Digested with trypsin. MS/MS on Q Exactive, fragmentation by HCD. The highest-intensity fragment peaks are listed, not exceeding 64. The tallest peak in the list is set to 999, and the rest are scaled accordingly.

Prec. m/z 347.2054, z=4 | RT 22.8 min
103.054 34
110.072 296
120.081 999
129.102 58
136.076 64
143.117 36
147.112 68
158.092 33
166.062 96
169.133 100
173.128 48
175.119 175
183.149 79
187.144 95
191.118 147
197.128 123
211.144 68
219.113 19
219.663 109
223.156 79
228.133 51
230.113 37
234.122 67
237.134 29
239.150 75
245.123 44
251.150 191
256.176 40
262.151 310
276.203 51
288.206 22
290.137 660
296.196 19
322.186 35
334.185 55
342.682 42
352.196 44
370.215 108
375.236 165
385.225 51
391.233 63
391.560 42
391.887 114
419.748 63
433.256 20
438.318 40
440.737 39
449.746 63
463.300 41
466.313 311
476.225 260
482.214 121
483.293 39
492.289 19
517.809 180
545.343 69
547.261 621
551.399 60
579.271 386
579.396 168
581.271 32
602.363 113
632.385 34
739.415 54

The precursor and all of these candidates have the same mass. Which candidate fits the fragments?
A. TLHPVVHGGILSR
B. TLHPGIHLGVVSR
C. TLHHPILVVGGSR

A, sequence TLHPVVHGGILSR. The matched b and y ions number 12 for A, 5 for B and 5 for C.

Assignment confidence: very strong
Peak annotations:
- imm(H), 110.07
- y1-NH3+, 158.09
- y1+, 175.12
- a2+, 187.14
- b2-H2O+, 197.13
- internal GGI, 228.13
- y2-NH3+, 245.12
- y2+, 262.15
- internal PVV, 296.20
- b3-H2O+, 334.19
- b3+, 352.20
- y7++, 370.22
- y3+, 375.24
- y11+++, 391.23
- y8++, 419.75
- internal HPVV, 433.26
- b9-H2O++, 440.74
- b9++, 449.75
- y10++, 517.81
- y5+, 545.34
- y6+, 602.36
- y7+, 739.42